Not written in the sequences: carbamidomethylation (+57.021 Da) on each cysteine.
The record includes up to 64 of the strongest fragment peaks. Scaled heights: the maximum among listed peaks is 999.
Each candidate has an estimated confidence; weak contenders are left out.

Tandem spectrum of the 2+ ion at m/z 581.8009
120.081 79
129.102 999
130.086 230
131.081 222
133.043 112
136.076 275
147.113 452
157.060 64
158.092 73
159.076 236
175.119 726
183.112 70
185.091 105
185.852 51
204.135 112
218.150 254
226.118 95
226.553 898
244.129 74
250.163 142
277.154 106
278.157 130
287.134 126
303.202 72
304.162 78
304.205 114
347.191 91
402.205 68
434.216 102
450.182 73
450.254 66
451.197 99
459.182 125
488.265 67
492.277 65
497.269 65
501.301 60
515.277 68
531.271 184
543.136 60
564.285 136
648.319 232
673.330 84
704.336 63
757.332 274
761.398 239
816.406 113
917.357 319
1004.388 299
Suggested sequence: TGDKLSVDEAK
How sure: 0.99
Modified residues: none
Precursor error: -0.4 ppm
Share of listed intensity explained: 39%
Bonds covered: 7 of 10
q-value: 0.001
Protein match: DNA mismatch repair protein MutL (mutL, H9UEL6)
Position in protein: 570-580
Species: Fervidobacterium pennivorans
Ion assignments: 147.11 -> y1 | 218.15 -> y2 | 347.19 -> y3 | 648.32 -> y6 | 761.40 -> y7 | 531.27 -> y10++ | 159.08 -> b2 | 402.21 -> b4 | 515.28 -> b5 | 816.41 -> b8 | 129.10 -> y1-H2O | 130.09 -> y1-NH3 | 497.27 -> b5-H2O | 131.08 -> a2

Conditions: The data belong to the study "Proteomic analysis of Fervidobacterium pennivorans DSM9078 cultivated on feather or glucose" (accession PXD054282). Species sampled: Fervidobacterium pennivorans DSM 9078. Sample conditions: strain: DSM 9078; genome: CP003260. Digest: trypsin. Instrument of acquisition: Orbitrap Exploris 480.